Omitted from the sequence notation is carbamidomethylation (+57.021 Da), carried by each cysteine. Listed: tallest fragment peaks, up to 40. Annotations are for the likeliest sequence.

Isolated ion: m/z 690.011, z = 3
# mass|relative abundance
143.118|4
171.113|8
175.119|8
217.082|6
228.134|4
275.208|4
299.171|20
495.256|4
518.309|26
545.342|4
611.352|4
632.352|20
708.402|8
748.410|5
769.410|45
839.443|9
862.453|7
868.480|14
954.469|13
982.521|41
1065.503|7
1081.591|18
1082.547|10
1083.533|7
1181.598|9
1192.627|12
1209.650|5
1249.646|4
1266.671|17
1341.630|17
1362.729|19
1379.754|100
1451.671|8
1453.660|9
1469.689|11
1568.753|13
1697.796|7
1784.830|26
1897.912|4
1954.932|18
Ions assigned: {"1784.83": "y15", "1954.93": "y17", "1341.63": "y11", "1568.75": "y13", "954.47": "y8", "1469.69": "y12", "839.44": "y7", "1181.60": "y10", "171.11": "b2", "1451.67": "y12-H2O", "708.40": "y6", "1697.80": "y14", "1065.50": "y9-NH3", "1897.91": "y16", "275.21": "y2", "143.12": "a2", "545.34": "y5"}
ID: LGLSEVQCVQDMYNGVKK (almost certain, 99%)
Modifications: only the fixed ones | Monoisotopic mass: 2067.0129 Da | Observed mass: 2067.011 Da

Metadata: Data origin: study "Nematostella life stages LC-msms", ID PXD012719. The sample originates from Nematostella vectensis. Proteolysis was carried out with trypsin. Note that the instrument was Q Exactive. Charge deconvolution was applied to those fragments whose charge was readable.